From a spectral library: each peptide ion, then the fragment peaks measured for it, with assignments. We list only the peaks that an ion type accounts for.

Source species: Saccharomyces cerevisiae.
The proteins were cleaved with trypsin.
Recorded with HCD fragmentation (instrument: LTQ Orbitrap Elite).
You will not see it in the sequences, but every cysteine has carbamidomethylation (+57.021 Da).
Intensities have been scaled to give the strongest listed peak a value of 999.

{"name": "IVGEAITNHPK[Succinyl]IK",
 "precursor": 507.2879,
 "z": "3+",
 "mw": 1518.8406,
 "mz_array": [129.102,147.113,159.077,185.128,185.165,187.071,213.160,258.109,357.177,371.193,469.264,525.805,561.319,585.362,625.847,645.342,645.840,654.352,694.881,695.367,703.885,722.421,836.463,937.510,1050.593,1121.637],
 "intensity_array": [22,27,14,17,673,68,242,129,28,35,45,55,153,149,36,52,87,999,30,44,264,56,73,159,52,33],
 "assignment": ["y1-18","y1","internal GE-28","internal AI","a2","internal GE","b2","internal GEA","internal VGEA","internal GEAI","y7^2+","y8^2+","y9^2+","y4","y10^2+","y11-18^2+","y11-17^2+","y11^2+","y12-18^2+","y12-17^2+","y12^2+","y5","y6","y7","y8","y9"]}
Match probability: 0.95

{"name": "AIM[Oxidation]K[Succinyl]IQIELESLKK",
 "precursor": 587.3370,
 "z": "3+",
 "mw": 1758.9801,
 "mz_array": [157.134,185.128,423.749,475.324,560.274,563.656,604.370,673.369,714.919,717.451,756.442,788.432,846.501,959.589],
 "intensity_array": [693,416,117,134,168,309,143,207,379,478,296,999,406,386],
 "assignment": ["a2","b2","y7^2+","y4","b4","y13^3+","y5","b5","y11^2+","y6","y12-64^2+","y12^2+","y7","y8"]}
Match probability: 0.99